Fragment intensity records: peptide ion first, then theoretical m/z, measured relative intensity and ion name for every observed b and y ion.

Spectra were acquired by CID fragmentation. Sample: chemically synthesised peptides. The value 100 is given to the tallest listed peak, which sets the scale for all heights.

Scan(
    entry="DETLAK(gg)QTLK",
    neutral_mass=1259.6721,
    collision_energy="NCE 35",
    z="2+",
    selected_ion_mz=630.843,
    masses=[245.077, 260.197, 346.124, 361.245, 401.743, 458.285, 459.209, 489.303, 508.809, 530.246, 731.441, 772.384, 802.478, 900.442, 915.562, 1001.490, 1016.610, 1114.574],
    heights=[15, 6, 23, 12, 5, 11, 7, 31, 59, 13, 63, 14, 100, 6, 32, 6, 15, 15],
    assignment=["b2", "y2", "b3", "y3", "y6²⁺", "y7²⁺", "b4", "y4", "y8²⁺", "b5", "y5", "b6", "y6", "b7", "y7", "b8", "y8", "b9"]
)

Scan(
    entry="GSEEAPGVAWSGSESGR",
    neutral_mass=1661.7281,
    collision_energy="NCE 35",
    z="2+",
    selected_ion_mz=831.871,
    masses=[319.172, 403.146, 448.215, 474.183, 535.247, 571.236, 592.269, 595.283, 628.257, 630.802, 679.301, 695.323, 727.326, 759.845, 798.363, 803.361, 865.380, 936.417, 984.442, 1035.485, 1071.474, 1092.507, 1128.496, 1189.560, 1215.528, 1260.597, 1344.570, 1431.602],
    heights=[2, 2, 2, 12, 3, 2, 9, 27, 2, 17, 20, 2, 28, 3, 17, 3, 26, 50, 14, 4, 8, 4, 1, 100, 1, 7, 2, 2],
    assignment=["y3", "b4", "y4", "b5", "y5", "b6", "y6", "y12²⁺", "b7", "y13²⁺", "y7", "y14²⁺", "b8", "y15²⁺", "b9", "y16²⁺", "y8", "y9", "b10", "y10", "b11", "y11", "b12", "y12", "b13", "y13", "b14", "b15"]
)

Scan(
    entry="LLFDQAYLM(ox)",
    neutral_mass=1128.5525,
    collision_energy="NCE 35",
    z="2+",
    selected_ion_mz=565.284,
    masses=[166.053, 227.175, 279.137, 374.244, 442.201, 489.271, 513.238, 617.329, 641.296, 688.366, 756.323, 851.430, 903.392, 964.514],
    heights=[20, 12, 86, 8, 98, 15, 79, 61, 10, 78, 17, 100, 15, 73],
    assignment=["y1", "b2", "y2", "b3", "y3", "b4", "y4", "b5", "y5", "b6", "y6", "b7", "y7", "b8"]
)

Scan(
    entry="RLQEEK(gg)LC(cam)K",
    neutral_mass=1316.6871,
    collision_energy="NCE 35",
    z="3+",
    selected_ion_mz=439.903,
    masses=[135.600, 147.113, 199.629, 264.150, 270.192, 307.143, 328.672, 331.686, 396.208, 398.251, 420.228, 449.741, 460.729, 506.283, 524.758, 527.294, 581.300, 586.298, 656.336, 662.365, 791.408, 898.474, 920.451],
    heights=[1, 12, 4, 4, 24, 50, 4, 18, 37, 47, 100, 12, 3, 17, 4, 50, 2, 32, 35, 32, 7, 3, 3],
    assignment=["b2²⁺", "y1", "b3²⁺", "b4²⁺", "b2", "y2", "b5²⁺", "y4²⁺", "y5²⁺", "b3", "y3", "b6²⁺", "y6²⁺", "b7²⁺", "y7²⁺", "b4", "y8²⁺", "b8²⁺", "b5", "y4", "y5", "b6", "y6"]
)

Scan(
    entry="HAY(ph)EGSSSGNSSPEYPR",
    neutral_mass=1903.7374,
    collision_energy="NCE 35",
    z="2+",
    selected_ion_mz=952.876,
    masses=[272.172, 435.235, 452.133, 478.661, 503.733, 535.682, 547.249, 564.278, 579.198, 581.176, 622.714, 638.197, 661.330, 662.792, 671.241, 725.229, 727.313, 748.362, 812.261, 817.294, 835.394, 848.828, 865.820, 884.346, 899.293, 1006.459, 1070.358, 1093.491, 1157.390, 1180.523, 1244.422, 1267.555, 1324.576, 1341.474, 1453.619, 1470.517, 1633.580, 1696.649, 1730.633, 1767.686],
    heights=[5, 34, 8, 2, 2, 1, 1, 4, 1, 19, 3, 8, 100, 30, 2, 4, 2, 32, 7, 5, 20, 10, 5, 4, 13, 26, 21, 20, 6, 12, 16, 13, 28, 2, 31, 18, 27, 26, 3, 5],
    assignment=["y2", "y3", "b3", "b9²⁺", "y9²⁺", "b10²⁺", "y10²⁺", "y4", "b11²⁺", "b4", "b12²⁺", "b5", "y5", "y13²⁺", "b13²⁺", "b6", "y14²⁺", "y6", "b7", "b15²⁺", "y7", "y15²⁺", "b16²⁺", "y16²⁺", "b8", "y9", "b10", "y10", "b11", "y11", "b12", "y12", "y13", "b13", "y14", "b14", "b15", "y15", "b16", "y16"]
)

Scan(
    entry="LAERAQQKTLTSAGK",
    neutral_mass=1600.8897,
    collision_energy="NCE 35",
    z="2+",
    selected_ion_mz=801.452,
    masses=[275.171, 362.203, 463.251, 470.272, 513.788, 531.301, 541.309, 566.820, 570.330, 576.335, 620.854, 644.870, 664.370, 669.368, 677.383, 699.889, 709.392, 728.399, 797.426, 925.521, 1026.569, 1132.632, 1139.653, 1240.701, 1327.733, 1398.770, 1455.791],
    heights=[8, 40, 48, 40, 16, 8, 28, 8, 12, 52, 16, 100, 20, 80, 96, 16, 12, 40, 24, 88, 20, 24, 92, 36, 24, 16, 8],
    assignment=["y3", "y4", "y5", "b4", "b9²⁺", "y10²⁺", "b5", "y11²⁺", "b10²⁺", "y6", "b11²⁺", "y12²⁺", "b12²⁺", "b6", "y7", "b13²⁺", "y13²⁺", "b14²⁺", "b7", "b8", "b9", "y11", "b10", "b11", "b12", "b13", "b14"]
)

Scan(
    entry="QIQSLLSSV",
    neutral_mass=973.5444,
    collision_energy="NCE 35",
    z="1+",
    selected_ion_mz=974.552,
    masses=[370.208, 457.241, 518.318, 570.325, 605.350, 683.409, 733.409, 770.441, 846.493, 857.473],
    heights=[7, 6, 2, 40, 8, 95, 22, 68, 2, 100],
    assignment=["b3", "b4", "y5", "b5", "y6", "b6", "y7", "b7", "y8", "b8"]
)

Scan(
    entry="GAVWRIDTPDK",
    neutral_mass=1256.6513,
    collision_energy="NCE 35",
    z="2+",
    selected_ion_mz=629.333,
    masses=[228.134, 262.140, 359.193, 414.214, 460.240, 498.767, 515.769, 556.280, 565.304, 570.315, 575.267, 600.822, 683.399, 688.351, 798.426, 844.452, 899.473, 1030.532, 1111.553, 1129.600],
    heights=[3, 7, 21, 2, 58, 2, 7, 4, 10, 7, 3, 4, 5, 4, 100, 4, 30, 50, 33, 32],
    assignment=["b3", "y2", "y3", "b4", "y4", "b9²⁺", "y8²⁺", "b10²⁺", "y9²⁺", "b5", "y5", "y10²⁺", "b6", "y6", "b7", "y7", "b8", "y8", "b10", "y9"]
)

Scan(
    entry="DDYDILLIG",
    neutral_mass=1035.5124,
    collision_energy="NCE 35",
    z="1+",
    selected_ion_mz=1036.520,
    masses=[622.235, 735.320, 848.404, 961.488],
    heights=[2, 7, 37, 100],
    assignment=["b5", "b6", "b7", "b8"]
)

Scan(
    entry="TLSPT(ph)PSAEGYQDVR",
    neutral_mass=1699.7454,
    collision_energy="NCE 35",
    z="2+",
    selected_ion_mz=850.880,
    masses=[274.187, 302.171, 389.214, 469.222, 517.273, 561.265, 580.238, 651.772, 677.291, 680.336, 700.298, 737.358, 743.814, 866.400, 937.437, 964.402, 1121.522, 1302.536, 1312.546, 1399.589, 1427.573, 1486.621, 1526.641],
    heights=[12, 2, 3, 2, 3, 4, 2, 30, 1, 2, 100, 12, 64, 8, 3, 2, 31, 1, 2, 3, 5, 2, 2],
    assignment=["y2", "b3", "y3", "y8²⁺", "y4", "y10²⁺", "b5", "y11²⁺", "b6", "y5", "y12²⁺", "y6", "y13²⁺", "y7", "y8", "b9", "y10", "y11", "b12", "y12", "b13", "y13", "b14"]
)